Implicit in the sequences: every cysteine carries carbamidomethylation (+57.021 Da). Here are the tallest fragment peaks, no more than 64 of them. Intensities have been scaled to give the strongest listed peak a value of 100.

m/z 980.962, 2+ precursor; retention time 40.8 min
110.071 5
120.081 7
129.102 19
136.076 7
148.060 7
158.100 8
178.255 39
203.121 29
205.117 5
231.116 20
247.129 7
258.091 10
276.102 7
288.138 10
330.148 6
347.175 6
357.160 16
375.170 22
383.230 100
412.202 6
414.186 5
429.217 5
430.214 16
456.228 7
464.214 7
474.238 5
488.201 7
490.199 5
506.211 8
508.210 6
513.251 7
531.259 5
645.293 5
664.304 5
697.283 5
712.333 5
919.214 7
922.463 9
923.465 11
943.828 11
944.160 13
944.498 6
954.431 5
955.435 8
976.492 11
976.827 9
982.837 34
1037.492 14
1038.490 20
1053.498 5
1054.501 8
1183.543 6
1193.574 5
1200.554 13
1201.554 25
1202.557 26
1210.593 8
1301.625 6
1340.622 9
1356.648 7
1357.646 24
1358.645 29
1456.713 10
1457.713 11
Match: MVGSMVGVYN(+0.98)GKTFNQVE [0.95]
PTMs: deamidation on N10; Bond coverage: 10 of 17; Species: Homo sapiens; Measured neutral mass: 1959.909 Da
Marked peaks: 203.121 [a2], 375.170 [b4], 231.116 [b2], 357.160 [b4-H2O], 1037.492 [y9], 1200.554 [y10], 258.091 [internal GSM-H2O], 288.138 [b3], 922.463 [y8], 506.211 [b5], 276.102 [internal GSM], 247.129 [y2], 1356.648 [y12], 148.060 [y1], 136.076 [Imm-Y], 488.201 [b5-H2O], 464.214 [internal YN(+0.98)GK], 120.081 [Imm-F], 347.175 [a4]

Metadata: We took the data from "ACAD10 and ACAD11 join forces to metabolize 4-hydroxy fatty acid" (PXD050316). The sample under study is from Homo sapiens. The sample: material: cell lysate affinity pull-down; extract: anti-HA pull-down. enzyme=Glu-C. Fragmentation was carried out by HCD, with Orbitrap Fusion Lumos as the instrument.